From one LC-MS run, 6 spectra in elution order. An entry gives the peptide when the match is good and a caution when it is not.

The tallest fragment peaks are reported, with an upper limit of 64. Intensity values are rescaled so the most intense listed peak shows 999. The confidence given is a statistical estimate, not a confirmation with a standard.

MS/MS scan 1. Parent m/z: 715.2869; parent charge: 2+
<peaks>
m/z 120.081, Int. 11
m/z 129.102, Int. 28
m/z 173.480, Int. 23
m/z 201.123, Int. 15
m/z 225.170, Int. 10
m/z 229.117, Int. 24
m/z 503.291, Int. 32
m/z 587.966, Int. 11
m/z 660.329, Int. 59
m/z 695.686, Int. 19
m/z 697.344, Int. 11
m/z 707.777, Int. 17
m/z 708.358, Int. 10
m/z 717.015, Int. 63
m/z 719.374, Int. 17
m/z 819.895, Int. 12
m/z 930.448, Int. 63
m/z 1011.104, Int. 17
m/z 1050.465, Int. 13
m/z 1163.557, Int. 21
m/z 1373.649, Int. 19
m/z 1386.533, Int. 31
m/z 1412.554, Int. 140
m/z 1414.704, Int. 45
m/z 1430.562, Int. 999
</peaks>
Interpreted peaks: -
First choice: unknown

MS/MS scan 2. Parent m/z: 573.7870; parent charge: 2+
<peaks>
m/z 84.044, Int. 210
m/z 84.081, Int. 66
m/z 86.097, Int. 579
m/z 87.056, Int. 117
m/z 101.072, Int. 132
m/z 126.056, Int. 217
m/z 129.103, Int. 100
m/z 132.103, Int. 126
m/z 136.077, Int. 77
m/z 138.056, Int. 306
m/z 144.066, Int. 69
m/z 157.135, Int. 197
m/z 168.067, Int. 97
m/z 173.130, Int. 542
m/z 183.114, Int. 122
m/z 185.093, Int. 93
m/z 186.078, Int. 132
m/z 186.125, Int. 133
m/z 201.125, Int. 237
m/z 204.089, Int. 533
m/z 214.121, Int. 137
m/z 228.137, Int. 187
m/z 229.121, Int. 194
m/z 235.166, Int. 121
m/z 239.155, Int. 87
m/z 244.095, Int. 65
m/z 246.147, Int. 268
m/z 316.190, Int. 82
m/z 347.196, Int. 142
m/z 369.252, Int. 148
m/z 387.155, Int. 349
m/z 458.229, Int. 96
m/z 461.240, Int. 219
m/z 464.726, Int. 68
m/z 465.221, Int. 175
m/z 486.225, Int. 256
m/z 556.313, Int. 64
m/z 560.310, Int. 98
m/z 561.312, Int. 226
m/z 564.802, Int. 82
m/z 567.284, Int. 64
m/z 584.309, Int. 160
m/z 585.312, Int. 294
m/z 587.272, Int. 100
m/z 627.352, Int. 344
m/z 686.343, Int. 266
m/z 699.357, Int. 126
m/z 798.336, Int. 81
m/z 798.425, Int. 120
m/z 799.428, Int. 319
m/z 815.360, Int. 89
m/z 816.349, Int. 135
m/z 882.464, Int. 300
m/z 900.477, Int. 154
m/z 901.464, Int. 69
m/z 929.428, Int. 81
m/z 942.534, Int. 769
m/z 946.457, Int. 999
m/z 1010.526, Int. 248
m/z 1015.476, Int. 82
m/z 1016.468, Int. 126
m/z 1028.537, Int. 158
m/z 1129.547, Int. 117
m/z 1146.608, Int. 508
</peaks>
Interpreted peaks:
132.10: y1
246.15: y2
461.24: y4
560.31: y5
946.46: y9
201.13: b2
587.27: b6
686.34: b7
1015.48: b10
228.14: y2-H2O
229.12: y2-NH3
929.43: y9-NH3
183.11: b2-H2O
173.13: a2
387.16: PSSD internal
486.23: PSSDV internal
86.10: immonium L/I
87.06: immonium N
First choice: SLPSSDVTNNL (fairly confident)

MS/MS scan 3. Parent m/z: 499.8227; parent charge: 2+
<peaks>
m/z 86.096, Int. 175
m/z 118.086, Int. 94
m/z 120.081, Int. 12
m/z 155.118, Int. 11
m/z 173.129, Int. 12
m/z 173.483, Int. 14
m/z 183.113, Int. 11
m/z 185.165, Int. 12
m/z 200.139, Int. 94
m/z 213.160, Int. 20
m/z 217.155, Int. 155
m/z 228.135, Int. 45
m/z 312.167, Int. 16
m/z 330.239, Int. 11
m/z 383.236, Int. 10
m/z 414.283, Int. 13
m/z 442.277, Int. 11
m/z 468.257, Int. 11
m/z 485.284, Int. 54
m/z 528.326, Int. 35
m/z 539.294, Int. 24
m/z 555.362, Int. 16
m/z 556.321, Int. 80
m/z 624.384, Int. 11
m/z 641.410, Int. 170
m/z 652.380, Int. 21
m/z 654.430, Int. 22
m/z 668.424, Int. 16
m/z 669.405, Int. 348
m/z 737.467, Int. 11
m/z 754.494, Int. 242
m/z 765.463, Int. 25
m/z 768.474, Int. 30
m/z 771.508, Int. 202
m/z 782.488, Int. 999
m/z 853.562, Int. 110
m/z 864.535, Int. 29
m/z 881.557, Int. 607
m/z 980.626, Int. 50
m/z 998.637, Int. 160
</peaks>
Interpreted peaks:
118.09: y1
217.16: y2
330.24: y3
771.51: y7
228.14: b2
485.28: b4
556.32: b5
669.41: b6
782.49: b7
881.56: b8
468.26: b4-NH3
539.29: b5-NH3
652.38: b6-NH3
765.46: b7-NH3
383.24: b7-NH3++
864.54: b8-NH3
200.14: a2
528.33: a5
641.41: a6
754.49: a7
853.56: a8
998.64: precursor
185.17: IV-CO internal
213.16: IV internal
442.28: ITRA internal
86.10: immonium L/I
First choice: NITRALIVV (fairly confident)

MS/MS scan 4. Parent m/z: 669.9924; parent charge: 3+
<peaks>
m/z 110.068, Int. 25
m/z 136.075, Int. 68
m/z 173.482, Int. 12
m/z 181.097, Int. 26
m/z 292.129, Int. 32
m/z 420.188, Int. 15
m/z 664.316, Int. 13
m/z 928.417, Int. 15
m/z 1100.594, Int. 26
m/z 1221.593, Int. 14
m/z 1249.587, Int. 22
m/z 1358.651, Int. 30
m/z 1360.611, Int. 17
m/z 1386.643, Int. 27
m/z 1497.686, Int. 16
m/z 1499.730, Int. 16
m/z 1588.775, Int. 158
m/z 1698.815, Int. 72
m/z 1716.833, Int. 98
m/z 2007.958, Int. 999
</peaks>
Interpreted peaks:
1100.59: y9
1588.78: y13
1716.83: y14
292.13: b2
420.19: b3
1698.82: y14-H2O
2007.96: precursor
136.08: immonium Y
First choice: YQQPFEDFRISQEHLA (fairly confident)

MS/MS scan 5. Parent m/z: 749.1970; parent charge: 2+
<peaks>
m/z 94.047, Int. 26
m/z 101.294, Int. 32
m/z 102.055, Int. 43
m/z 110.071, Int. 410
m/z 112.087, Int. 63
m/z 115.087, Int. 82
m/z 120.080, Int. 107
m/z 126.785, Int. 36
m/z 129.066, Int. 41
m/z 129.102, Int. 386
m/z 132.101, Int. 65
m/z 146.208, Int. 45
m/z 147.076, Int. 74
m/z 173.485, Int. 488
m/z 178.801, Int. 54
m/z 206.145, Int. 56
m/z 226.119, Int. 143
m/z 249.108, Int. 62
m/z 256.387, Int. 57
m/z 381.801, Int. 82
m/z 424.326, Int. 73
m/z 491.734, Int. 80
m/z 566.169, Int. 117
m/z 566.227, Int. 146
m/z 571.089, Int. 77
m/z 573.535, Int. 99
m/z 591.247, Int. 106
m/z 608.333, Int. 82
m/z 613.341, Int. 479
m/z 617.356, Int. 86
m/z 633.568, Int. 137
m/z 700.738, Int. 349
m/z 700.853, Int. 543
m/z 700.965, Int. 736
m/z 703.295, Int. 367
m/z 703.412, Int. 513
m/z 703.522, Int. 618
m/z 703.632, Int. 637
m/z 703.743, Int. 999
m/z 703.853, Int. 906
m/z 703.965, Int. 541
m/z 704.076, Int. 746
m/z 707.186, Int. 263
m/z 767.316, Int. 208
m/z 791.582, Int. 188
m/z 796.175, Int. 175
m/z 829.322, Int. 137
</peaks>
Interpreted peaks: -
First choice: unassigned

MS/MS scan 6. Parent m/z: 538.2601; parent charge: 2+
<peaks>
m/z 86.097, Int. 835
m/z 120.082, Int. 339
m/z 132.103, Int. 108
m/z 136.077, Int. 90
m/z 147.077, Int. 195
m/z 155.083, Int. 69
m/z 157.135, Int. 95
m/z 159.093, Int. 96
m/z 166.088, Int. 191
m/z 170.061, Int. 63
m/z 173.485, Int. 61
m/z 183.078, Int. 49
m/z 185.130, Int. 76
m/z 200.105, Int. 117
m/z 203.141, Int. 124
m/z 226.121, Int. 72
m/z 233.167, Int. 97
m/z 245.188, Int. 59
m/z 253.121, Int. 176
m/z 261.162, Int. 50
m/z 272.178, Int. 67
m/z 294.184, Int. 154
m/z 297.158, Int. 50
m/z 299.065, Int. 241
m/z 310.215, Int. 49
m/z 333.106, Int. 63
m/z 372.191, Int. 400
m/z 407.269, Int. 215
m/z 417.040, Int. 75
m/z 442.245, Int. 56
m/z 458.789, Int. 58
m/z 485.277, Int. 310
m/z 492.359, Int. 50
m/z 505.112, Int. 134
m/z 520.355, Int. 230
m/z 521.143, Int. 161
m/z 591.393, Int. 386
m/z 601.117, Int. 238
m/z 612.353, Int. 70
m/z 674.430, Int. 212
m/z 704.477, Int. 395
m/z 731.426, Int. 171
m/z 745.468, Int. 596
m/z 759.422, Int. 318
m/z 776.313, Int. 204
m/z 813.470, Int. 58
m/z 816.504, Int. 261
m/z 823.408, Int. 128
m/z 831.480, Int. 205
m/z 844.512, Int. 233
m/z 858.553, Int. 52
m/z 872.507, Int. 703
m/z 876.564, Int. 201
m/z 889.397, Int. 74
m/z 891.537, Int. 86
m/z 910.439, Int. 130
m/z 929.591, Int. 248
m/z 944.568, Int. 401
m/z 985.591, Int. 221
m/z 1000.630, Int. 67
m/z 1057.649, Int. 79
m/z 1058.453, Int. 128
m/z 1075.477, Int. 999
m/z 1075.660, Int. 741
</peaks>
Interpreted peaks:
166.09: y1
253.12: y2
261.16: b2
823.41: b7
910.44: b8
233.17: a2
86.10: immonium L/I
120.08: immonium F
136.08: immonium Y
First choice: FLVDQGYSF (doubtful)
Likely also present: RIGDIGFILA [z=2] - y2 203.14, b4 442.25, b6 612.35, b7 759.42, b8 872.51, b9 985.59

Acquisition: The material is from Homo sapiens. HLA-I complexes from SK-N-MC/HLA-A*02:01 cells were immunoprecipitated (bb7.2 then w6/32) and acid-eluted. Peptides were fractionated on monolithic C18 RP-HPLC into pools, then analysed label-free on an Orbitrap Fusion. Recorded for this sample: run type: fraction series; strain: SK-N-MC expressing HLA-A*02:01; material: cells; health: Ewing sarcoma; treatment: untreated; extract: HLA class I peptides (bb7.2 immunoprecipitation); fraction: 6. The samples were not digested with a protease. Mass spectrometer: Orbitrap Fusion.